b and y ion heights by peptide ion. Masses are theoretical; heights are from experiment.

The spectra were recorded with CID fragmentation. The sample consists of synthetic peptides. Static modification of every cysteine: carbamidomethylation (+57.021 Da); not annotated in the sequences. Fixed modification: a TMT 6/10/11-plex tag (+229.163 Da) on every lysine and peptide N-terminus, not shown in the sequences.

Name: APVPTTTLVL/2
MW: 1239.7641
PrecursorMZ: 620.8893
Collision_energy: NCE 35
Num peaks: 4
231.170 4 y2
497.328 100 b3
744.450 8 y7
1010.608 17 b8

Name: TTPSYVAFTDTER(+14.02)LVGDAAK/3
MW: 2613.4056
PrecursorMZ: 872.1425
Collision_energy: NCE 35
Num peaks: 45
317.192 1 y4^2+
331.218 6 b1
345.703 7 y5^2+
376.276 12 y1
432.266 9 b2
447.313 4 y2
518.350 50 y3
529.318 43 b3
536.837 7 y8^2+
601.359 32 y9^2+
616.350 3 b4
633.377 4 y4
651.883 30 y10^2+
690.398 20 y5
709.396 2 y11^2+
759.920 8 y12^2+
779.414 10 b5
789.467 11 y6
833.454 10 y13^2+
856.938 24 b13^2+
878.482 7 b6
902.551 9 y7
913.480 7 b14^2+
918.507 4 y15^2+
949.519 14 b7
963.015 6 b15^2+
991.525 3 b16^2+
1000.039 7 y16^2+
1043.555 5 y17^2+
1049.039 100 b17^2+
1072.668 3 y8
1084.557 5 b18^2+
1092.081 52 y18^2+
1096.588 6 b8
1120.076 8 b19^2+
1142.605 18 y19^2+
1197.635 7 b9
1201.710 1 y9
1302.758 2 y10
1312.662 11 b10
1413.710 1 b11
1417.785 1 y11
1518.833 1 y12
1542.753 5 b12
1665.901 3 y13

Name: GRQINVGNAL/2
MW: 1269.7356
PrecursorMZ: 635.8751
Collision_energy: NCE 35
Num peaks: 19
203.139 1 y2
287.192 1 b1
399.743 11 b5^2+
443.293 4 b2
449.277 11 b6^2+
473.272 2 y5
477.788 10 b7^2+
492.783 1 y9^2+
534.809 70 b8^2+
570.328 100 b9^2+
571.351 32 b3
587.315 5 y6
684.435 6 b4
798.478 10 b5
897.547 7 b6
954.568 7 b7
984.559 1 y9
1068.611 5 b8
1139.648 1 b9

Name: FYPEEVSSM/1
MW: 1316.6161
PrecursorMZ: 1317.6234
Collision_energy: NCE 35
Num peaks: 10
377.239 8 b1
540.302 55 b2
637.355 2 b3
766.397 28 b4
778.329 11 y7
895.440 100 b5
941.392 18 y8
994.508 76 b6
1081.540 38 b7
1168.572 26 b8

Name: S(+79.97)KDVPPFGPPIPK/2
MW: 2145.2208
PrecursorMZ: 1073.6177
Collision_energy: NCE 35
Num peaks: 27
376.276 26 y1
397.169 1 b1
473.328 43 y2
586.413 4 y3
589.860 1 y9^2+
639.395 1 y10^2+
655.352 1 b7^2+
683.465 6 y4
696.908 1 y11^2+
732.389 3 b9^2+
754.426 1 b2
780.518 20 y5
837.540 19 y6
869.453 22 b3
875.537 10 y12^2+
885.983 100 b12^2+
968.522 46 b4
984.608 5 y7
1081.661 4 y8
1178.714 86 y9
1277.782 27 y10
1309.696 4 b7
1366.717 5 b8
1392.809 2 y11
1673.907 10 b11
1750.067 2 y12
1770.960 1 b12

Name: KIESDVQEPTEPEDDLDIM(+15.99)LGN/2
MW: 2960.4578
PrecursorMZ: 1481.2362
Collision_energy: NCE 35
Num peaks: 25
587.428 5 b1
700.512 3 b2
829.555 9 b3
857.967 7 b11^2+
916.587 3 b4
971.014 3 b13^2+
1028.528 6 b14^2+
1031.614 42 b5
1086.041 12 b15^2+
1130.682 14 b6
1142.583 5 b16^2+
1200.097 37 b17^2+
1247.546 19 y11
1256.639 23 b18^2+
1258.741 31 b7
1330.157 8 b19^2+
1386.699 14 b20^2+
1387.783 100 b8
1415.209 3 b21^2+
1574.689 13 y14
1585.884 6 b10
1703.732 1 y15
1714.926 64 b11
1930.859 2 y17
1941.022 4 b13

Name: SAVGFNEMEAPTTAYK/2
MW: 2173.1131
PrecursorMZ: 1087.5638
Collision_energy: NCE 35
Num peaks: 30
317.202 3 b1
376.276 13 y1
388.239 12 b2
487.308 20 b3
539.339 19 y2
544.329 12 b4
610.376 14 y3
691.398 15 b5
711.424 10 y4
805.441 15 b6
812.472 5 y5
909.524 100 y6
934.483 33 b7
980.561 57 y7
1065.524 34 b8
1109.604 19 y8
1194.566 60 b9
1240.645 26 y9
1265.603 65 b10
1362.656 2 b11
1369.687 10 y10
1463.704 4 b12
1483.730 15 y11
1564.751 3 b13
1630.798 5 y12
1635.789 6 b14
1687.820 21 y13
1786.888 6 y14
1798.852 8 b15
1857.925 4 y15

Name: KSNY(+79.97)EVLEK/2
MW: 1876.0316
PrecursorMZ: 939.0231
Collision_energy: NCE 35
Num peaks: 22
359.239 3 y4^2+
376.276 80 y1
505.318 47 y2
545.275 1 y6^2+
580.791 3 b5^2+
587.428 99 b1
618.402 42 y3
630.326 11 b6^2+
674.460 19 b2
686.868 12 b7^2+
717.471 40 y4
751.389 17 b8^2+
788.503 22 b3
846.513 15 y5
1031.533 7 b4
1089.543 15 y6
1160.575 30 b5
1203.586 23 y7
1259.644 34 b6
1290.618 100 y8
1372.728 46 b7
1501.770 71 b8

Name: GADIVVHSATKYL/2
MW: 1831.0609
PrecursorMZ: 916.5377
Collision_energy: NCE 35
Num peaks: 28
287.192 3 b1
358.229 7 b2
473.256 100 b3
524.803 1 y7^2+
574.337 2 y8^2+
586.340 49 b4
590.830 2 b10^2+
623.871 1 y9^2+
652.423 14 y3
680.414 1 y10^2+
685.408 73 b5
737.927 3 y11^2+
753.471 23 y4
769.459 40 b11^2+
773.446 4 y12^2+
784.477 69 b6
824.508 24 y5
850.990 51 b12^2+
921.536 11 b7
1008.568 9 b8
1048.599 77 y7
1079.605 6 b9
1147.667 49 y8
1180.652 3 b10
1246.736 28 y9
1359.820 43 y10
1474.847 5 y11
1545.884 2 y12